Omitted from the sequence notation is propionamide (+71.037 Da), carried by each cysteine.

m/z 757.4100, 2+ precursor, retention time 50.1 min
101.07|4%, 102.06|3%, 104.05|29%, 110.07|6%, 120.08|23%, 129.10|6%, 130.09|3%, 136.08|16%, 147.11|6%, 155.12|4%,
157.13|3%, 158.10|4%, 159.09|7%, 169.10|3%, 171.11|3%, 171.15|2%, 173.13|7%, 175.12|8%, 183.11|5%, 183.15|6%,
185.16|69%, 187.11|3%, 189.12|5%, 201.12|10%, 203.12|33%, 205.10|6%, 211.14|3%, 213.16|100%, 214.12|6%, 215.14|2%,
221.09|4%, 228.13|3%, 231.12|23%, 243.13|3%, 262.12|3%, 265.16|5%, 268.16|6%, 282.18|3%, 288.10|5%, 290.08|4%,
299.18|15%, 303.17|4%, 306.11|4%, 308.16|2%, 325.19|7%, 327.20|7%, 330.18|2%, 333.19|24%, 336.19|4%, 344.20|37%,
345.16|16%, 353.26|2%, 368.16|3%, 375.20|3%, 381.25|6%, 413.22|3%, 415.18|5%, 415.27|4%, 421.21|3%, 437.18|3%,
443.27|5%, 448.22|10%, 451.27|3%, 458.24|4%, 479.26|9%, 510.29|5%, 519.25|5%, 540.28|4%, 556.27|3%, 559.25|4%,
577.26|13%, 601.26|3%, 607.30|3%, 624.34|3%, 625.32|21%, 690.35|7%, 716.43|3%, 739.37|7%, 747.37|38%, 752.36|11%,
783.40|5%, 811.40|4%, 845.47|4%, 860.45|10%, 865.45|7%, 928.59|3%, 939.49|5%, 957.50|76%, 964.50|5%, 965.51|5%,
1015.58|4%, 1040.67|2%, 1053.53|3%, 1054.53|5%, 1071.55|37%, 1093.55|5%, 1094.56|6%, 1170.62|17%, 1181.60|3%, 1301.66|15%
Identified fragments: 147.11: y1, 333.19: y2, 448.22: y3, 577.26: y4, 690.35: y5, 747.37: y6, 860.45: y7, 957.50: y8, 479.26: y8^2, 1071.55: y9, 1170.62: y10, 1301.66: y11, 213.16: b2, 344.20: b3, 443.27: b4, 129.10: y1-H2O, 130.09: y1-NH3, 559.25: y4-H2O, 939.49: y8-H2O, 1053.53: y9-H2O, 1054.53: y9-NH3, 540.28: b5-NH3, 185.16: a2, 415.27: a4, 171.11: internal IG, 183.15: internal PI-CO, 203.12: internal VM-CO, 211.14: internal PI, 214.12: internal VN, 215.14: internal LE-CO, 231.12: internal VM, 243.13: internal LE, 268.16: internal PIG, 325.19: internal NPI, 330.18: internal VMV, 345.16: internal MVN, 381.25: internal PIGL, 415.18: internal GLED, 510.29: internal PIGLE, 625.32: internal PIGLED, 102.06: immonium E, 104.05: immonium M, 159.09: immonium W
Candidates, best first:
1. LVMVNPIGLEDWK - 0.99
Modifications: none; Monoisotopic mass: 1512.8010 Da; Mass error: +2.9 ppm; Bond coverage: 11 of 12; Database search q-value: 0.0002; Observed mass: 1512.805 Da

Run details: Digested with trypsin. The mass spectrometer used for acquisition was Q Exactive.